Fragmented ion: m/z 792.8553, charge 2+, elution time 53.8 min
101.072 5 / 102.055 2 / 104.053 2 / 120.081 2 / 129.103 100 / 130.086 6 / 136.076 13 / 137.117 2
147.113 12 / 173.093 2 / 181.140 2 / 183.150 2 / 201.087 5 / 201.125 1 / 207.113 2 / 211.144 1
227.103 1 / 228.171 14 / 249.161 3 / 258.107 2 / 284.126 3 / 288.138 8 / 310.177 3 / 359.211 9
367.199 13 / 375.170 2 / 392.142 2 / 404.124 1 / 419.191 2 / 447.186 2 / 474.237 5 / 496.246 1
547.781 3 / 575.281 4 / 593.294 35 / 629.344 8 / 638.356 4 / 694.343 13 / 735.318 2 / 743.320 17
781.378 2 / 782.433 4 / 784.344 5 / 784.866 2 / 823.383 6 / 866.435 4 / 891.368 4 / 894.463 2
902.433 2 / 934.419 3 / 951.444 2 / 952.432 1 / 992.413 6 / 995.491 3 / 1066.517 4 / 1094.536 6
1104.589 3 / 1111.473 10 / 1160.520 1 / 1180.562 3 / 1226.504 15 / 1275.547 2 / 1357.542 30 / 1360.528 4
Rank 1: VKMDC[Carbamidomethyl]QETPEGYK - 99%
Formula: C66H105N17O24S2; Protein's organism: Homo sapiens; Precursor neutral mass: 1583.696 Da; Residues whose order the peaks leave open: none
Labelled peaks:
y1+ 147.113
y2+ 310.177
y3+ 367.199
y4+ 496.246
y5+ 593.294
y6+ 694.343
y7+ 823.383
y8+ 951.444
y9+ 1111.473
y10+ 1226.504
y11+ 1357.542
y12++ 743.320
b2+ 228.171
b3+ 359.211
b4+ 474.237
b7+ 891.368
b8+ 992.413
b11+ 1275.547
y1-H2O+ 129.103
y1-NH3+ 130.086
y5-H2O+ 575.281
y8-NH3+ 934.419
b2-NH3+ 211.144
precursor-NH3++ 784.344
PE internal 227.103
QE internal 258.107
PEG internal 284.126
KMD internal 375.170
DC[Carbamidomethyl]Q internal 404.124
PEGY internal 447.186
imm Q 101.072
imm E 102.055
imm M 104.053
imm Y 136.076

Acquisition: Biological source: Homo sapiens. Sample conditions: material: cultured cells; method: SILAC triplex (light, medium, heavy), Q Exactive HCD DDA; mixed cell types: embryonic stem cells, embryonic stem cell-derived MSC, bone marrow-derived MSC; extract: nuclear protein fraction; fraction: 2. Protease for the digest: trypsin. Fragmentation technique: HCD.